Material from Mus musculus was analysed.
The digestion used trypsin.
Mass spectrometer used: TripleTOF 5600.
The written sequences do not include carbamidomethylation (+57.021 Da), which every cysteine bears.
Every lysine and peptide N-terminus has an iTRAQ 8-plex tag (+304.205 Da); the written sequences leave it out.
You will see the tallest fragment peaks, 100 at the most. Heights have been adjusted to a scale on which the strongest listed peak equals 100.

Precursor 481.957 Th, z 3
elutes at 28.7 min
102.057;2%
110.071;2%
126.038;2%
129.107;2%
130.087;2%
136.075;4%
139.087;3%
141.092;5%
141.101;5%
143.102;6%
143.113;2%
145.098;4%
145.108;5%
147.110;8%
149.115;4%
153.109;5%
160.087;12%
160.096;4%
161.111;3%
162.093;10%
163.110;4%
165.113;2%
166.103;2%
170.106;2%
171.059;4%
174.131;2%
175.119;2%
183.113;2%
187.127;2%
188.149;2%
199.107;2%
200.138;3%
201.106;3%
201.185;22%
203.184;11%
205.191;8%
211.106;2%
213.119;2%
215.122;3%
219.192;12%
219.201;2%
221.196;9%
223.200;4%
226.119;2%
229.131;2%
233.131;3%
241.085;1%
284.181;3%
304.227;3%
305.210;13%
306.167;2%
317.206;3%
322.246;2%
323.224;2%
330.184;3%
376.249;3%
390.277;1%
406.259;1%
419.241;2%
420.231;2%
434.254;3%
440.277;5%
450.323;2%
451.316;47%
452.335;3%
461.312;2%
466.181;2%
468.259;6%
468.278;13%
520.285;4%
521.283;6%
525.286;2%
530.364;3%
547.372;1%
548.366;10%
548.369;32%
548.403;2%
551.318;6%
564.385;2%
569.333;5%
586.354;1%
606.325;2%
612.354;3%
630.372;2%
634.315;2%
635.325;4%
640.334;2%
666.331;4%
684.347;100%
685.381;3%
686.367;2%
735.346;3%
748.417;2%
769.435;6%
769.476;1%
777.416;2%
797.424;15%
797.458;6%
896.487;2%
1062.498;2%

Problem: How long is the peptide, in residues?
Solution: The peptide is 7 residues long.

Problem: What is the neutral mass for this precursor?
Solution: Computed: 1442.849 Da. Method: (m/z − 1.00728) × 3.

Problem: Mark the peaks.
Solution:
y1	451.316
y2	548.369
b1	468.278
b2	569.333
b3	684.347
b4	797.424
b5	896.487
b2-H2O	551.318
b3-H2O	666.331
a1	440.277
a4	769.435
immonium Y	136.075
intact tag	305.210

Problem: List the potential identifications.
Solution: YTDLVPK, very strong, 99%

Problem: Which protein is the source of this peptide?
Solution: SNW domain-containing protein 1 (Snw1, Q9CSN1), residues 116 to 122.

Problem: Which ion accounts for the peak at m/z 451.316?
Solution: m/z 451.316, ion y1, the last residue (K), charge 1+.

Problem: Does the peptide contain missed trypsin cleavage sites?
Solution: Zero missed sites.